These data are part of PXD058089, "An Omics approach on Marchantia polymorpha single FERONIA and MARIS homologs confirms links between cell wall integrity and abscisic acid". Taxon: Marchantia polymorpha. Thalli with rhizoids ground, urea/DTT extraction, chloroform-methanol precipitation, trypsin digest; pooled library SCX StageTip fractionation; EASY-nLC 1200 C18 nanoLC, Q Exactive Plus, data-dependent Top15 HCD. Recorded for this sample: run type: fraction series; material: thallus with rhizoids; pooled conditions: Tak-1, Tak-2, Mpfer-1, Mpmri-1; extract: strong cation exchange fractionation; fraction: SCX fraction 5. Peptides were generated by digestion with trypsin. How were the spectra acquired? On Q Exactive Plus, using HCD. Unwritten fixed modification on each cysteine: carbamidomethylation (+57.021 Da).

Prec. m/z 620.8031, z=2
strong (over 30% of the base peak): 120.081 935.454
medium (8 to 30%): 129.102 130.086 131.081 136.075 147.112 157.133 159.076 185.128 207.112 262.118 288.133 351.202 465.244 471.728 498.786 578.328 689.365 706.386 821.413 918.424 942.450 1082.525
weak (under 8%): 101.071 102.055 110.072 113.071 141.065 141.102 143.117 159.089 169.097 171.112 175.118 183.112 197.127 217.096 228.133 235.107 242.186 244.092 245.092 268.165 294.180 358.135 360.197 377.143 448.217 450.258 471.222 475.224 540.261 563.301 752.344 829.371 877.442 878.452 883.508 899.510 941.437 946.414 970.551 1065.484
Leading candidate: ASFNDQLNGFK, probability 99%
Theoretical neutral mass: 1239.5884 Da
Mass error: +2.6 ppm
Explained intensity: 67%
Bond coverage: 9 of 10
Protein match: Peroxidase (AXG93_1847s1520, A0A176VGG8)
Organism: Marchantia polymorpha
Fragment ions:
y(1)	147.11
y(2)	294.18
y(3)	351.20
y(4)	465.24
y(5)	578.33
y(6)	706.39
y(7)	821.41
y(8)	935.45
y(9)	1082.53
b(2)	159.08
y(1)-H2O	129.10
y(1)-NH3	130.09
y(4)-NH3	448.22
y(6)-NH3	689.37
y(8)-NH3	918.42
b(2)-H2O	141.07
b(3)-H2O	288.13
a(2)	131.08
int. SF-CO	207.11
int. SF-H2O	217.10
int. LN	228.13
int. SF	235.11
int. DQ	244.09
int. FN	262.12
int. NDQ	358.14
int. FND	377.14
int. NDQL	471.22
Q immonium	101.07
F immonium	120.08